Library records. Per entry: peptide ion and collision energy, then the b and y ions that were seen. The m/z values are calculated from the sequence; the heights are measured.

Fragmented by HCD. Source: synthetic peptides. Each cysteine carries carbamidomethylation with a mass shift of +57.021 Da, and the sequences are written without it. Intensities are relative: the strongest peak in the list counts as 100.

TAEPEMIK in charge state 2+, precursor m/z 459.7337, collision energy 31
147.113 / 37 <y1>; 173.092 / 89 <b2>; 260.197 / 15 <y2>
302.135 / 13 <b3>; 309.170 / 9 <y5++>; 391.237 / 15 <y3>
520.280 / 15 <y4>; 617.333 / 100 <y5>; 746.375 / 48 <y6>
817.412 / 21 <y7>

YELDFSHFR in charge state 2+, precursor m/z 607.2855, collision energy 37
175.119 / 37 <y1>; 273.643 / 5 <y4++>; 293.113 / 71 <b2>
322.187 / 24 <y2>; 347.177 / 7 <y5++>; 404.690 / 8 <y6++>
459.246 / 20 <y3>; 461.233 / 5 <y7++>; 546.278 / 49 <y4>
693.347 / 100 <y5>; 808.374 / 68 <y6>; 921.458 / 77 <y7>
1050.500 / 19 <y8>

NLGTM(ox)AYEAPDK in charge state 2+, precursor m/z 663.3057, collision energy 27
147.113 / 3 <y1>; 228.134 / 39 <b2>; 262.140 / 2 <y2>
285.156 / 6 <b3>; 359.193 / 35 <y3>; 386.203 / 4 <b4>
430.230 / 22 <y4>; 470.708 / 6 <y8++>; 521.232 / 5 <y9++>
533.239 / 2 <b5>; 549.742 / 5 <y10++>; 559.272 / 11 <y5>
604.276 / 1 <b6>; 606.284 / 19 <y11++>; 722.336 / 16 <y6>
767.339 / 1 <b7>; 793.373 / 21 <y7>; 896.382 / 2 <b8>
940.408 / 19 <y8>; 967.419 / 2 <b9>; 1041.456 / 16 <y9>
1098.477 / 100 <y10>; 1211.561 / 1 <y11>

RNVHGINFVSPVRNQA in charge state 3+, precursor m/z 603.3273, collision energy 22
218.114 / 1 <y2>; 254.143 / 3 <b4++>; 282.654 / 6 <b5++>
332.156 / 1 <y3>; 339.196 / 13 <b6++>; 342.693 / 13 <y6++>
370.220 / 2 <b3>; 386.209 / 12 <y7++>; 396.217 / 34 <b7++>
435.743 / 2 <y8++>; 469.751 / 100 <b8++>; 488.258 / 3 <y4>
507.279 / 7 <b4>; 509.277 / 1 <y9++>; 519.286 / 96 <b9++>
562.802 / 54 <b10++>; 564.300 / 7 <b5>; 566.299 / 3 <y10++>
587.326 / 2 <y5>; 611.328 / 1 <b11++>; 651.352 / 2 <y12++>
660.862 / 2 <b12++>; 677.384 / 7 <b6>; 684.379 / 43 <y6>
719.881 / 2 <y13++>; 738.913 / 2 <b13++>; 771.411 / 79 <y7>
791.427 / 3 <b7>; 795.934 / 2 <b14++>; 859.964 / 1 <b15++>
870.479 / 19 <y8>; 938.495 / 3 <b8>; 1017.548 / 5 <y9>
1037.564 / 4 <b9>; 1124.596 / 2 <b10>; 1131.591 / 5 <y10>
1301.696 / 1 <y12>